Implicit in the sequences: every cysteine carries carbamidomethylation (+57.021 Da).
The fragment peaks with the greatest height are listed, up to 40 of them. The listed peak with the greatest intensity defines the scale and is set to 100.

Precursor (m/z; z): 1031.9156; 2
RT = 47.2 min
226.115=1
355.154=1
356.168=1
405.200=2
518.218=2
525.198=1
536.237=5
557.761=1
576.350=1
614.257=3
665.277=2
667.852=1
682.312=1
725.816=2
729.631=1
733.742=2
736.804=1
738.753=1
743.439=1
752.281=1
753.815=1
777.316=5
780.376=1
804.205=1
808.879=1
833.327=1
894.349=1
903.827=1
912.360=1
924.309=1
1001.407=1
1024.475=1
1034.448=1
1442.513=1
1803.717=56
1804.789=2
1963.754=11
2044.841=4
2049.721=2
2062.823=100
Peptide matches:
1. VCPQEYSCCTLEMEEK: highly likely, 90%
Molecular formula: C83H131N21O32S4
Mass error: +0.7 ppm
Bond coverage: 7 of 15
Precursor neutral mass: 2061.817 Da
Peak annotations:
2062.823: prec
1803.717: y14
1963.754: y15
777.316: b6
536.237: y4
614.257: b5
665.277: y5
518.218: y4-18
405.200: y3

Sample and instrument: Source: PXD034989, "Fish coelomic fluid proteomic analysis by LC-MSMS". Whole fluids stacked on NuPAGE gel and in-gel trypsin digested; HPLC fractions digested in solution. nanoLC on Aurora C18 column with 120 min (fluids) or 40 min (fractions) gradient, timsTOF Pro PASEF DDA. Digestion of the proteins employed trypsin. Acquisition was done on timsTOF Pro.